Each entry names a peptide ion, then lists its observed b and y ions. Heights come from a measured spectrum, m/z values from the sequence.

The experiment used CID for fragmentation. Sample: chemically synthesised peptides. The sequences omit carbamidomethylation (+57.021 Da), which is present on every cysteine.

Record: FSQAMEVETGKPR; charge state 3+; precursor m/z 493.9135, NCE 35
(175.119 3) <y1>
(229.148 1) <y4^2+>
(235.108 21) <b2>
(272.172 5) <y2>
(279.672 5) <y5^2+>
(344.193 6) <y6^2+>
(363.166 8) <b3>
(393.727 17) <y7^2+>
(400.267 3) <y3>
(434.203 12) <b4>
(457.288 5) <y4>
(458.248 16) <y8^2+>
(523.769 70) <y9^2+>
(558.336 4) <y5>
(559.287 82) <y10^2+>
(565.244 3) <b5>
(604.784 1) <b11^2+>
(623.316 100) <y11^2+>
(666.832 90) <y12^2+>
(687.378 3) <y6>
(694.286 2) <b6>
(786.447 2) <y7>
(793.355 1) <b7>
(915.489 1) <y8>
(922.398 1) <b8>
(1023.445 1) <b9>
(1046.530 1) <y9>
(1117.567 1) <y10>

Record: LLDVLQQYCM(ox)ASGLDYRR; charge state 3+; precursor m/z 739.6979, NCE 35
(227.175 4) <b2>
(247.645 1) <y3^2+>
(305.159 1) <y4^2+>
(331.220 3) <y2>
(342.202 8) <b3>
(390.212 1) <y6^2+>
(433.728 1) <y7^2+>
(441.271 5) <b4>
(494.283 2) <y3>
(554.355 6) <b5>
(609.310 5) <y4>
(622.779 5) <y10^2+>
(682.413 10) <b6>
(704.311 17) <y11^2+>
(722.394 10) <y5>
(768.340 21) <y12^2+>
(779.416 1) <y6>
(810.472 4) <b7>
(832.369 30) <y13^2+>
(866.448 1) <y7>
(888.911 42) <y14^2+>
(937.485 1) <y8>
(938.446 19) <y15^2+>
(973.535 1) <b8>
(995.959 100) <y16^2+>
(1021.987 2) <b17^2+>
(1052.501 6) <y17^2+>
(1133.566 1) <b9>
(1244.551 1) <y10>
(1280.601 1) <b10>
(1351.638 1) <b11>
(1438.671 1) <b12>
(1495.692 1) <b13>
(1723.803 1) <b15>

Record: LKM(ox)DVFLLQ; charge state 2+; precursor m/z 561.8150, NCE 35
(242.186 5) <b2>
(260.160 36) <y2>
(302.162 1) <b5^2+>
(373.245 16) <y3>
(389.222 2) <b3>
(432.238 3) <b7^2+>
(488.780 10) <b8^2+>
(504.249 5) <b4>
(505.273 2) <y8^2+>
(520.313 69) <y4>
(603.317 71) <b5>
(619.381 2) <y5>
(734.408 1) <y6>
(750.385 33) <b6>
(863.470 51) <b7>
(881.444 8) <y7>
(976.554 100) <b8>
(1009.539 1) <y8>

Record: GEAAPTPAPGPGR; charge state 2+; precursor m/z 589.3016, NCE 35
(175.119 1) <y1>
(187.071 5) <b2>
(258.108 12) <b3>
(326.182 4) <y7^2+>
(329.146 24) <b4>
(329.193 24) <y3>
(376.706 1) <y8^2+>
(386.215 1) <y4>
(425.233 39) <y9^2+>
(460.751 11) <y10^2+>
(483.267 29) <y5>
(496.270 7) <y11^2+>
(527.246 12) <b6>
(554.305 1) <y6>
(560.791 1) <y12^2+>
(624.299 1) <b7>
(651.357 27) <y7>
(695.336 21) <b8>
(752.405 3) <y8>
(792.389 1) <b9>
(849.410 100) <b10>
(849.458 100) <y9>
(920.495 2) <y10>
(946.463 1) <b11>
(991.532 1) <y11>
(1003.484 1) <b12>

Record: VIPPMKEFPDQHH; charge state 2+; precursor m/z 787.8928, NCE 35
(293.136 1) <y2>
(310.213 1) <b3>
(333.704 1) <b6^2+>
(407.265 1) <b4>
(421.194 3) <y3>
(455.196 1) <y7^2+>
(519.244 1) <y8^2+>
(520.286 1) <b9^2+>
(536.221 1) <y4>
(538.306 1) <b5>
(633.274 3) <y5>
(633.290 3) <y10^2+>
(641.829 1) <b11^2+>
(666.401 1) <b6>
(681.817 100) <y11^2+>
(710.358 2) <b12^2+>
(738.359 2) <y12^2+>
(780.342 1) <y6>
(795.443 1) <b7>
(909.385 1) <y7>
(942.512 7) <b8>
(1037.480 1) <y8>
(1039.564 1) <b9>
(1154.591 3) <b10>
(1168.520 1) <y9>
(1265.573 2) <y10>
(1282.650 1) <b11>
(1362.626 3) <y11>
(1419.709 2) <b12>

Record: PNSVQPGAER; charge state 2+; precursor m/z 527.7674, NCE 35
(175.119 15) <y1>
(212.103 26) <b2>
(265.140 1) <y5^2+>
(299.135 20) <b3>
(304.162 8) <y2>
(329.169 3) <y6^2+>
(375.199 3) <y3>
(398.203 30) <b4>
(422.220 1) <y8^2+>
(432.220 10) <y4>
(479.241 7) <y9^2+>
(529.273 1) <y5>
(623.315 3) <b6>
(657.331 100) <y6>
(680.336 1) <b7>
(751.373 4) <b8>
(756.400 26) <y7>
(843.432 64) <y8>
(880.416 9) <b9>
(957.475 12) <y9>

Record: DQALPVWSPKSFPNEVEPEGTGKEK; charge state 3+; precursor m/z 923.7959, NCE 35
(276.155 1) <y2>
(310.174 1) <y6^2+>
(315.130 7) <b3>
(404.250 1) <y3>
(423.222 1) <y8^2+>
(428.214 3) <b4>
(461.272 1) <y4>
(487.743 1) <y9^2+>
(525.267 1) <b5>
(562.320 1) <y5>
(601.799 1) <y11^2+>
(605.317 1) <b11^2+>
(619.341 1) <y6>
(624.335 1) <b6>
(707.346 2) <y13^2+>
(727.377 1) <b13^2+>
(748.384 1) <y7>
(780.881 1) <y14^2+>
(784.399 1) <b14^2+>
(810.414 1) <b7>
(824.397 1) <y15^2+>
(845.436 5) <y8>
(848.920 1) <b15^2+>
(888.444 1) <y16^2+>
(897.446 1) <b8>
(898.454 1) <b16^2+>
(936.971 2) <y17^2+>
(962.976 1) <b17^2+>
(974.479 2) <y9>
(980.487 6) <y18^2+>
(994.499 1) <b9>
(1011.502 1) <b18^2+>
(1073.526 4) <y19^2+>
(1073.547 4) <y10>
(1076.023 1) <b19^2+>
(1104.534 1) <b20^2+>
(1122.594 1) <b10>
(1123.060 1) <y20^2+>
(1171.587 100) <y21^2+>
(1183.569 1) <b22^2+>
(1202.590 1) <y11>
(1209.626 1) <b11>
(1228.129 5) <y22^2+>
(1247.616 1) <b23^2+>
(1263.647 5) <y23^2+>
(1312.137 1) <b24^2+>
(1316.633 1) <y12>
(1327.677 1) <y24^2+>
(1356.695 1) <b12>
(1413.686 1) <y13>
(1560.754 1) <y14>
(1567.790 1) <b14>
(1647.786 1) <y15>
(1696.833 1) <b15>
(1775.881 1) <y16>
(1872.934 1) <y17>

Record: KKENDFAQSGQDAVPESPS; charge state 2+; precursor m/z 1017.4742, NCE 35
(290.135 2) <y3>
(386.240 1) <b3>
(419.177 1) <y4>
(500.283 1) <b4>
(516.230 40) <y5>
(553.267 1) <b10^2+>
(615.298 6) <y6>
(615.310 6) <b5>
(617.297 1) <b11^2+>
(674.810 1) <b12^2+>
(686.336 2) <y7>
(710.329 1) <b13^2+>
(759.863 5) <b14^2+>
(762.378 2) <b6>
(801.362 1) <y8>
(808.389 1) <b15^2+>
(833.415 4) <b7>
(872.910 12) <b16^2+>
(916.427 23) <b17^2+>
(929.421 1) <y9>
(953.427 1) <y18^2+>
(961.474 7) <b8>
(964.953 3) <b18^2+>
(986.443 2) <y10>
(1048.506 3) <b9>
(1073.475 1) <y11>
(1105.527 1) <b10>
(1201.533 1) <y12>
(1233.586 3) <b11>
(1272.570 1) <y13>
(1348.613 10) <b12>
(1419.639 7) <y14>
(1419.650 7) <b13>
(1518.718 100) <b14>
(1534.666 1) <y15>
(1615.771 1) <b15>
(1648.708 1) <y16>
(1744.814 1) <b16>
(1777.751 1) <y17>
(1831.846 1) <b17>
(1905.846 1) <y18>